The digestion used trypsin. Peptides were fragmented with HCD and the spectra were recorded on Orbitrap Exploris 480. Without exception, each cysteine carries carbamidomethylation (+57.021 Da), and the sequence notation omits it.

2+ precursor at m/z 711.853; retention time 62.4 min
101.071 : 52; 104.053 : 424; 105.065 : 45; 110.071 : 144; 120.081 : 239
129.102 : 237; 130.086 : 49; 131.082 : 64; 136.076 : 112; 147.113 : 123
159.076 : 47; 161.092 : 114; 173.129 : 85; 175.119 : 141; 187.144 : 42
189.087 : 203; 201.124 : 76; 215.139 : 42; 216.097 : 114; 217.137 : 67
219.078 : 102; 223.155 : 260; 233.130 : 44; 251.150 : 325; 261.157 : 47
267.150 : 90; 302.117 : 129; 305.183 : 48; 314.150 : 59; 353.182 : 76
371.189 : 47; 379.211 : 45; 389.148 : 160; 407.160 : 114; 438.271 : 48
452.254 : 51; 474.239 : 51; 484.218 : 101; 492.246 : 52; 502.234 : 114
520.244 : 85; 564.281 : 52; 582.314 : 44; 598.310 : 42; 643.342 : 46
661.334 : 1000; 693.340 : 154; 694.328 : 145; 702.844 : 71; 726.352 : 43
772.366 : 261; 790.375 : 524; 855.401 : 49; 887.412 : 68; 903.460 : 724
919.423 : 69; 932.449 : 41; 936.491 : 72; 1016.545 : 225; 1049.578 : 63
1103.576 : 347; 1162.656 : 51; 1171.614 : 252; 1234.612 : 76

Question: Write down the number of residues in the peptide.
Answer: The peptide is 13 residues long.

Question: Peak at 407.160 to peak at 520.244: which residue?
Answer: A residue mass of 113.084, that of leucine or isoleucine (L/I), matches the observed gap of 113.084.

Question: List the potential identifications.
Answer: TSMSLIEPGCTVK (prob. 0.99)

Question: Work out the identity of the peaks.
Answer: 147.113 y1+; 564.281 y5+; 661.334 y6+; 790.375 y7+; 903.460 y8+; 1016.545 y9+; 1103.576 y10+; 1234.612 y11+; 189.087 b2+; 407.160 b4+; 520.244 b5+; 129.102 y1-H2O+; 130.086 y1-NH3+; 772.366 y7-H2O+; 302.117 b3-H2O+; 389.148 b4-H2O+; 502.234 b5-H2O+; 161.092 a2+; 492.246 a5+; 702.844 precursor-H2O++; 173.129 internal SL-CO; 201.124 internal SL; 219.078 internal SM; 104.053 Imm-M